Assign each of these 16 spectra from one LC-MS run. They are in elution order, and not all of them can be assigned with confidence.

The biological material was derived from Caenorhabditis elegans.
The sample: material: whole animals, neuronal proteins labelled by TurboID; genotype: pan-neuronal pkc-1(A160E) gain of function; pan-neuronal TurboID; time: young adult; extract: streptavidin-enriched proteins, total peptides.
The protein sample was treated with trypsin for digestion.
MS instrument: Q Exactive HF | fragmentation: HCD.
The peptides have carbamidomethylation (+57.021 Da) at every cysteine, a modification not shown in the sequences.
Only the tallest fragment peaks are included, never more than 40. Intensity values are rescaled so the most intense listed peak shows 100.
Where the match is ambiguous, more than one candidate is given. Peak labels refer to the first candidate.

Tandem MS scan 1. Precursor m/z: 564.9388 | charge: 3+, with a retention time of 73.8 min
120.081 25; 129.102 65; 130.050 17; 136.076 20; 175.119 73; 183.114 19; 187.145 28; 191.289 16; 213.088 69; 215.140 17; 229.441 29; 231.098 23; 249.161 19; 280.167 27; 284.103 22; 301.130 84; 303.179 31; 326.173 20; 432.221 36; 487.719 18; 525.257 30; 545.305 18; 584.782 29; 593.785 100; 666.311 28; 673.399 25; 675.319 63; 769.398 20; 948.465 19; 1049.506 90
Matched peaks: 175.12: y1 +R | 303.18: y2 +Q | 432.22: y3 +E | 545.31: y4 +I | 673.40: y5 +K | 948.47: y7 +CD | 1049.51: y8 +T | 525.26: y8^2 | 593.79: y9^2 +H | 675.32: y10^2 +Y | 130.05: b1 +(ac)-S | 231.10: b2 +T | 584.78: y9-H2O^2 | 666.31: y10-H2O^2 | 213.09: b2-H2O | 326.17: b3-H2O | 187.15: TL-CO internal | 215.14: TL internal | 301.13: YH internal | 136.08: imm. Y
Best match: (ac)-STLYHTCDKIEQR
Posterior probability: 99%
Chemical formula: C71H113N21O25S | Bonds covered: 11 of 12 | Source protein: Probable oligoribonuclease (C08B6.8, Q17819) | Neutral mass: 1691.795 Da | Residues the ladder does not order: C7-D8

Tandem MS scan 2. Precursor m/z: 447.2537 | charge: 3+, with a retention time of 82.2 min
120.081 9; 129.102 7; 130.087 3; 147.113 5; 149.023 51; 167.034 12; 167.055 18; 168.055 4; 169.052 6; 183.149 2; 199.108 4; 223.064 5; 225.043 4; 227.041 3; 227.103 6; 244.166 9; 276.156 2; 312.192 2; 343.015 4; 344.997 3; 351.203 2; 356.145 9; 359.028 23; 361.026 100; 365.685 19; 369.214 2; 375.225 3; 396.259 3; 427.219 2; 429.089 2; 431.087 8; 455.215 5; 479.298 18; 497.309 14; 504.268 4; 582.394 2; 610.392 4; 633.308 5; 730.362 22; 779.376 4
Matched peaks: 147.11: y1 +K | 276.16: y2 +E | 375.23: y3 +V | 504.27: y4 +E | 633.31: y5 +E | 730.36: y6 +P | 365.69: y6^2 | 396.26: b4 | 497.31: b5 +T | 610.39: b6 +I | 129.10: y1-H2O | 130.09: y1-NH3 | 479.30: b5-H2O | 582.39: a6 | 312.19: PLT internal | 356.15: PEE internal | 369.21: GPLT internal | 455.22: PEEV internal
Best match: KGPLTIPEEVEK
Posterior probability: 99%
Chemical formula: C60H102N14O20 | Bonds covered: 8 of 11 | Source protein: Reticulon-like protein (ret-1, G5EDI2) | Neutral mass: 1338.739 Da | Residues the ladder does not order: K1-L4

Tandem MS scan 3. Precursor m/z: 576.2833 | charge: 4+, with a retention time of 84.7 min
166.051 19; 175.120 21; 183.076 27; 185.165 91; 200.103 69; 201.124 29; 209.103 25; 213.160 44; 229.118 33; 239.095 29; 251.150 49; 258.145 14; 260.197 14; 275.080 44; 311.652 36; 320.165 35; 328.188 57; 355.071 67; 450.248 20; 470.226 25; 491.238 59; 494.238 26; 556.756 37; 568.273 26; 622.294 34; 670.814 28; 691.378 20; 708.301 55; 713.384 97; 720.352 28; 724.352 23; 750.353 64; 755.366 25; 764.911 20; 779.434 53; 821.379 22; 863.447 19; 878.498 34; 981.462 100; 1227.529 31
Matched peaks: 755.37: y6 | 981.46: y8 +PE | 491.24: y8^2 | 556.76: y9^2 +M | 1227.53: y10 +D | 670.81: y11^2 +I | 720.35: y12^2 +V | 251.15: b2 +LH | 494.24: b4 +EN | 622.29: b5 +Q | 311.65: b5^2 | 750.35: b6 +Q | 863.45: b7 +I | 258.15: y2-H2O | 328.19: VID internal
Best match: LHENQQIVIDMPEHNVEEK
Posterior probability: 99%
Chemical formula: C98H156N28O34S | Bonds covered: 10 of 18 | Source protein: CTP synthase (ctps-1, A0A8S4QD99) | Neutral mass: 2301.104 Da | Residues the ladder does not order: L1-H2, E3-N4, P12-E13, H14-K19

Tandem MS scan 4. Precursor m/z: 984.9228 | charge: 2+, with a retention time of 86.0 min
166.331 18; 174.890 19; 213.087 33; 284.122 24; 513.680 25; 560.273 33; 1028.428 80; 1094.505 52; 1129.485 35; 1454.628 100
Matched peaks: 1028.43: y8 | 1129.49: y9 +T | 1454.63: y12 +PLD | 213.09: PD internal | 284.12: PDA internal
Best match: GSSPDAPLDTPTCCTFSR
Posterior probability: 60%
Neutral mass: 1967.831 Da

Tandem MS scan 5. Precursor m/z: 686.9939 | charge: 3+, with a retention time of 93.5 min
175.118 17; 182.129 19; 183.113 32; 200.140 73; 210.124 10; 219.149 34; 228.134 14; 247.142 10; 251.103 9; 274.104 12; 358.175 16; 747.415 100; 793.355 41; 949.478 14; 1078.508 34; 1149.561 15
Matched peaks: 175.12: y1 +R | 747.42: y6 | 949.48: y8 +SD | 1078.51: y9 +E | 1149.56: y10 +A | 793.36: y14^2 | 228.13: b2 +QV | 210.12: b2-H2O | 358.18: b3-NH3 | 200.14: a2 | 219.15: VF-CO internal | 247.14: VF internal | 274.10: SAD internal
Best match: QVFVSADYAESDPAKFER
Posterior probability: 90%
Chemical formula: C92H135N23O31 | Bonds covered: 7 of 17 | Source protein: glutamate synthase (NADH) (CELE_W07E11.1, K8F7V7) | Neutral mass: 2057.960 Da | Residues the ladder does not order: Q1-V2, F3-V4, S5-Y8, S11-D12, P13-E17

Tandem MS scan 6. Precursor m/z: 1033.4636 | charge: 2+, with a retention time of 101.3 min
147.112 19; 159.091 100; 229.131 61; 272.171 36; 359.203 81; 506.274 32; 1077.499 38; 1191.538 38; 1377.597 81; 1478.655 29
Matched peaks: 272.17: y2 +PR | 359.20: y3 +S | 506.27: y4 +F | 1077.50: y10 | 1191.54: y11 +N | 1377.60: y13 +GE | 1478.66: y14 +T | 159.09: imm. W
Best match: LSWNSTGENGGENDVFSPR
Posterior probability: 90%
Chemical formula: C87H128N26O33 | Bonds covered: 7 of 18 | Source protein: Heat shock protein 110 (hsp-110, Q05036) | Neutral mass: 2064.913 Da | Residues the ladder does not order: L1-S5, G7-E8, G10-V15, P18-R19

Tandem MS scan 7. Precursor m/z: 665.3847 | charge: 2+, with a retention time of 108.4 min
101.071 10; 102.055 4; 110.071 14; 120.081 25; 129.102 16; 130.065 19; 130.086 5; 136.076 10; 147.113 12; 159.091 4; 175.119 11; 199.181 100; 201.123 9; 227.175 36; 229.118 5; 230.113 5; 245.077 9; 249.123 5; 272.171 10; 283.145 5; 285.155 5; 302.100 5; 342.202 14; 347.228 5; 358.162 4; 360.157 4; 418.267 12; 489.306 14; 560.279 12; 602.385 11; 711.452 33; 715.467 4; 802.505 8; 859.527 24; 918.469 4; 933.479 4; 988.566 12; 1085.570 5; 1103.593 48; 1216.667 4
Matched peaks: 147.11: y1 +K | 347.23: y3 +TV | 418.27: y4 +A | 489.31: y5 +A | 602.39: y6 +L | 715.47: y7 +L | 802.51: y8 +S | 859.53: y9 +G | 988.57: y10 +E | 1103.59: y11 +D | 1216.67: y12 +L | 227.18: b2 +IL | 342.20: b3 +D | 129.10: y1-H2O | 130.09: y1-NH3 | 1085.57: y11-H2O | 199.18: a2 | 201.12: SL internal | 229.12: LD internal | 245.08: DE internal | 302.10: DEG internal | 358.16: LDE internal | 102.06: imm. E
Best match: ILDEGSLLAATVK
Posterior probability: 99%
Chemical formula: C59H104N14O20 | Bonds covered: 11 of 12 | Source protein: Vesicle-fusing ATPase (nsf-1, Q94392) | Neutral mass: 1328.755 Da | Residues the ladder does not order: T11-V12

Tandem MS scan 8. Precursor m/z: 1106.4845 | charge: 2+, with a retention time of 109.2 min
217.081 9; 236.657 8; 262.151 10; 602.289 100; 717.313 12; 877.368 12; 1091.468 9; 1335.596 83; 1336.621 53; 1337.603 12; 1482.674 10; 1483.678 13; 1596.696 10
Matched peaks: 262.15: y2 +SR | 602.29: y5 +PNE | 717.31: y6 +D | 1091.47: y9 +CTI | 1335.60: y11 +PF | 1482.67: y12 +F | 1596.70: y13 +N | 217.08: b2 +SE | 877.37: b8 | 1483.68: y12 iso1
Best match: SEAQAENFPFCTIDPNESR
Posterior probability: 90%
Chemical formula: C93H138N26O35S | Bonds covered: 8 of 18 | Source protein: Obg-like ATPase 1 (ola-1, P91917) | Neutral mass: 2210.954 Da | Residues the ladder does not order: S1-E2, A3-E6, P9-F10, C11-I13, P15-E17, S18-R19

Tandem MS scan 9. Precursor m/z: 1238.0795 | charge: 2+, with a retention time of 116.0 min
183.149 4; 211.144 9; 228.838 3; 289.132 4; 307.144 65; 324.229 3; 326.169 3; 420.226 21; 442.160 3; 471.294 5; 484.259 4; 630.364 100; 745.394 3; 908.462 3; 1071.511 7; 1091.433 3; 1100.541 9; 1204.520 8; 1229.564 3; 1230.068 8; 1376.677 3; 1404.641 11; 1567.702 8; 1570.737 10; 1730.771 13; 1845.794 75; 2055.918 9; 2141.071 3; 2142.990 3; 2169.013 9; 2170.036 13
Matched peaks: 307.14: y2 +CK | 420.23: y3 +I | 630.36: y5 +PL | 745.39: y6 +D | 908.46: y7 +Y | 1071.51: y8 +Y | 1100.54: y19^2 | 1091.43: b10 | 1204.52: b11 +I | 1404.64: b13 +SI | 1567.70: b14 +Y | 1730.77: b15 +Y | 1845.79: b16 +D | 2055.92: b18 +PL | 2169.01: b19 +I | 289.13: y2-H2O | 1229.56: prec-NH3^2 | 183.15: PL-CO internal | 211.14: PL internal | 324.23: PLI internal | 326.17: DPL internal | 442.16: YYD internal | 484.26: PLIC internal | 1230.07: prec-NH3^2 iso1
Best match: CDSGIREGSEISIYYDPLICK
Posterior probability: 90%
Chemical formula: C106H167N27O37S2 | Bonds covered: 9 of 20 | Source protein: Propionyl-CoA carboxylase alpha chain, mitochondrial (pcca-1, Q19842) | Neutral mass: 2474.144 Da | Residues the ladder does not order: C1-D2, S3-E10, S12-I13, P17-L18, C20-K21

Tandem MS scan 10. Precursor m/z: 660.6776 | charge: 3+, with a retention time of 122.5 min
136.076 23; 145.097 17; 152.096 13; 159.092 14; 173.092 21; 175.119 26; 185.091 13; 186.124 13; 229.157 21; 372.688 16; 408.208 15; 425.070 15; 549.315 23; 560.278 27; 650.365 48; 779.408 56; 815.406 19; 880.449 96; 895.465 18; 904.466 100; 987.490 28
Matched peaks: 175.12: y1 +R | 549.32: y4 +QFV | 650.37: y5 +T | 779.41: y6 +E | 880.45: y7 +T | 904.47: y15^2 | 173.09: b2 +AT | 987.49: b9 | 895.47: y15-H2O^2 | 145.10: a2
Best match: ATPDRVFEALTETQFVR
Posterior probability: 90%
Chemical formula: C88H138N24O28 | Bonds covered: 7 of 16 | Source protein: Activator of Hsp90 ATPase AHSA1-like N-terminal domain-containing protein (ahsa-1, Q93168) | Neutral mass: 1979.011 Da | Residues the ladder does not order: A1-T2, P3-A9, Q14-V16

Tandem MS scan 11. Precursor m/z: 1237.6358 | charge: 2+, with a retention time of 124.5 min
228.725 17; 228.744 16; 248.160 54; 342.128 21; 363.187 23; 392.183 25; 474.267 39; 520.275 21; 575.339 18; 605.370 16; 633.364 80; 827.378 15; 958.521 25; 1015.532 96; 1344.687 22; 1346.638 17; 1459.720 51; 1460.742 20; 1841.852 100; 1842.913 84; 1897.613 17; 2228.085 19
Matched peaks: 248.16: y2 +TK | 363.19: y3 +D | 575.34: y5 +LV | 1344.69: y12 | 520.28: b4 | 633.36: b5 +L | 958.52: b8 +PID | 1346.64: b12 | 1459.72: b13 +L | 342.13: PDE internal | 392.18: LYD internal
Best match: KLYDLPIDGDSELPDEVLVDTK
Posterior probability: 90%
Chemical formula: C110H176N24O40 | Bonds covered: 9 of 21 | Source protein: Acetyl-CoA carboxylase (pod-2, H2L0M0) | Neutral mass: 2473.257 Da | Residues the ladder does not order: K1-D4, P6-D8, G9-D10, S11-E12, P14-V17, L18-V19, T21-K22

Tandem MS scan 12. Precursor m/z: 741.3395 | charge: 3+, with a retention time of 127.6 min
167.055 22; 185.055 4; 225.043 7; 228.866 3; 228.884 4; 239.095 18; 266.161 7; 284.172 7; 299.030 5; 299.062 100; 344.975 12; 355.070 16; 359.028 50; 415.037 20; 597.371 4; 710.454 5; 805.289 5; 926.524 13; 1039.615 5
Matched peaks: 284.17: y2 +HK | 597.37: y5 +TLV | 710.45: y6 +L | 926.52: y8 +SE | 1039.62: y9 +L | 266.16: y2-H2O
Best match: DDPTCFDNSMLSELTLVHK
Posterior probability: 90%
Chemical formula: C94H148N24O34S2 | Bonds covered: 5 of 18 | Source protein: adenosine deaminase (adah-1, H2KYI5) | Neutral mass: 2220.997 Da | Residues the ladder does not order: D1-M10, S12-E13, T15-V17, H18-K19

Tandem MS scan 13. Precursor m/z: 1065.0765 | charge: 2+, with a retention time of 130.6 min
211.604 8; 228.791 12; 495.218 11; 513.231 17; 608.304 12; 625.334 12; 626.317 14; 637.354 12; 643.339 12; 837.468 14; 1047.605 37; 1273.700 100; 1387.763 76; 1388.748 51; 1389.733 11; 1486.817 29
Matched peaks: 637.35: y5 | 837.47: y7 +SL | 1047.61: y9 +PI | 1273.70: y11 +PE | 1486.82: y13 +VN | 643.34: b7 | 513.23: b6-NH3 | 625.33: b7-H2O | 626.32: b7-NH3
Best match: SGGTLNLVNPEPISLYEVVK
Posterior probability: 90%
Chemical formula: C96H157N23O31 | Bonds covered: 5 of 19 | Source protein: dTDP-D-glucose 4,6-dehydratase (rml-4, Q17556) | Neutral mass: 2128.138 Da | Residues the ladder does not order: S1-L7, V8-N9, P10-E11, P12-I13, S14-L15, Y16-K20

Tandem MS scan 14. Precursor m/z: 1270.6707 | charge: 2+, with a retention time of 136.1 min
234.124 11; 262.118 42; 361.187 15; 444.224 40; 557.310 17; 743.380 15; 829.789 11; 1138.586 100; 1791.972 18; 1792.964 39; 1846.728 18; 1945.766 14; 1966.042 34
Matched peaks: 743.38: y7 | 1138.59: y11 | 1791.97: y17 | 1966.04: y19 +SS | 262.12: b2 +NF | 361.19: b3 +V | 444.22: b4-H2O | 557.31: b5-H2O | 234.12: a2 | 1792.96: y17 iso1
Best match: NFVTISSPLTTQLPQAVGSAYAFK
Posterior probability: 90%
Chemical formula: C117H182N28O35 | Bonds covered: 6 of 23 | Source protein: 2-oxoisovalerate dehydrogenase subunit alpha, mitochondrial (bckd-1A, O45924) | Neutral mass: 2539.327 Da | Residues the ladder does not order: N1-F2, T4-I5, P8-L13, P14-V17, G18-K24

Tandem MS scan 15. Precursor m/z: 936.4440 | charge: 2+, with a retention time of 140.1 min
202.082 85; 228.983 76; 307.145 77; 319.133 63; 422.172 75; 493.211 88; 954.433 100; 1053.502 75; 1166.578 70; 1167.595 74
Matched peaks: 307.15: y2 +CK | 422.17: y3 +D | 493.21: y4 +A | 954.43: y8 | 1053.50: y9 +V | 1166.58: y10 +L | 202.08: b2 +NS
Best match: NSNFGWLVFNTVADCK
Posterior probability: 90%
Chemical formula: C84H122N22O25S | Bonds covered: 7 of 15 | Source protein: Nucleolin homolog 1 (nucl-1, O45181) | Neutral mass: 1870.873 Da | Residues the ladder does not order: N1-S2, N3-W6, F9-V12, C15-K16

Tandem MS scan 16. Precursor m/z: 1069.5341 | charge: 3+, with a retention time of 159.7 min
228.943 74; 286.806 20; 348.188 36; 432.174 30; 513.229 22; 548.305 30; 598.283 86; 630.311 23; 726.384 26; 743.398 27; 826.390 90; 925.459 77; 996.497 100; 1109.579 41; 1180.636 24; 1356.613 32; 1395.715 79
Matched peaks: 348.19: y3 +SNK | 548.31: y5 +SL | 826.39: y7 +YD | 925.46: y8 +V | 996.50: y9 +A | 1109.58: y10 +L | 1180.64: y11 +A | 1395.72: y13 +SQ | 432.17: b4 | 630.31: b6 +VV | 743.40: b7 +L | 513.23: b5-H2O | 598.28: PANLSD internal
Best match: ESNTVVLPANLSDPGSMVSQALAVYDSLSNK
Posterior probability: 90%
Chemical formula: C137H224N36O50S | Bonds covered: 11 of 30 | Source protein: Stomatin-like protein stl-1 (stl-1, H2FLJ1) | Neutral mass: 3205.580 Da | Residues the ladder does not order: E1-T4, P8-V18, S19-Q20, Y25-D26, S27-L28, S29-K31